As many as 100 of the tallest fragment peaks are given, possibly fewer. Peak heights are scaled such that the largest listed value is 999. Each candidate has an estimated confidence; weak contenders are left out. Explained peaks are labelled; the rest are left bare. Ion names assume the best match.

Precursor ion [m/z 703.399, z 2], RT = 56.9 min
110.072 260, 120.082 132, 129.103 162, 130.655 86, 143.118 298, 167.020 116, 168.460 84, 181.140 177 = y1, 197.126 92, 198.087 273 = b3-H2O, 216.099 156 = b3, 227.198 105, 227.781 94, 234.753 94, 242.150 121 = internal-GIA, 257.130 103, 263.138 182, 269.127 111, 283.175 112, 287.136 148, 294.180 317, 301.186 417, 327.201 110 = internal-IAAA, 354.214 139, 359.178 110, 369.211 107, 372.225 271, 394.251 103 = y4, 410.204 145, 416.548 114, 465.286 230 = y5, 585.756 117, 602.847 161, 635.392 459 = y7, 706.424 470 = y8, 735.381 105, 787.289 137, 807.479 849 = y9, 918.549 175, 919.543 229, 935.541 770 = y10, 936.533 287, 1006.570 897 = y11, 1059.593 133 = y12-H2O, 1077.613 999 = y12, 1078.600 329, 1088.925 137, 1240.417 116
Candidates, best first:
1. GTGIAAQTAGIAAAAR(+6) - 0.99
Calculated mass: 1404.7781 Da
From protein: Small ribosomal subunit protein uS11m (MRPS11, P82912)
Protein's organism: Homo sapiens
Order not fixed by the main ion series: G1-G3, G10-I11

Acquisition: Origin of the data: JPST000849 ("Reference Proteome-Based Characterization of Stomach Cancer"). Derived from Homo sapiens. Recorded for this sample: strain: SNU-1; material: cells; health: stomach cancer; fraction: fraction 7. Digestion enzyme: trypsin. Run on Q Exactive, fragmented with HCD.